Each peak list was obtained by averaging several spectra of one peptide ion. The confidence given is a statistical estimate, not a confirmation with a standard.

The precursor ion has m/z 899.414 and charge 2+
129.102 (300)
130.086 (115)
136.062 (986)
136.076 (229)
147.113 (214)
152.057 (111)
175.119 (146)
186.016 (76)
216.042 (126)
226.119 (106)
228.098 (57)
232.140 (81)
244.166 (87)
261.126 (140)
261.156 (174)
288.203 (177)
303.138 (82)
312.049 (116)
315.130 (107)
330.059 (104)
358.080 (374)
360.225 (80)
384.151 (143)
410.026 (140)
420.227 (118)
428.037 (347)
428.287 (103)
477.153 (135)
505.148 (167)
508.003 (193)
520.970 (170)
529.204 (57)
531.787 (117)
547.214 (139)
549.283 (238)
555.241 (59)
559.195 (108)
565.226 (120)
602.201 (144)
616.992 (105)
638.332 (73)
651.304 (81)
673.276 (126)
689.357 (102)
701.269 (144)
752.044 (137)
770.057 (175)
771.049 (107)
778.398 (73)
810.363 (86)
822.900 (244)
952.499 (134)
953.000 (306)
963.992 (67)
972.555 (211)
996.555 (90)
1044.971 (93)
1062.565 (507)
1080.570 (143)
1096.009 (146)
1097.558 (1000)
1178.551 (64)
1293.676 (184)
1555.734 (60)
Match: GGY(+79.97)FPVPPVDSAQDIR
Estimated confidence: 0.90
Modifications: phosphorylation on Y3 | Chemical formula: C78H117N20O27P | Monoisotopic mass: 1796.8135 Da | Matched intensity: 32% | Protein: Glutamine synthetase (glnA, P0A9C5) | Residues: 178-193 | Residues the ladder does not order: G1-Y3, P7-D10, S11-D14
Ion assignments:
y1 175.119
y2 288.203
y6 689.357
y10 1097.558
y10²⁺ 549.283
y12 1293.676
b3 358.080
b4 505.148
b5 602.201
b6 701.269
y12-H2O²⁺ 638.332
a4 477.153
a6 673.276
int AQD 315.130
immonium Y 136.076
immonium Y(ph) 216.042

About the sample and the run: The specimen is from Escherichia coli. Tandem mass spectra were obtained by HCD.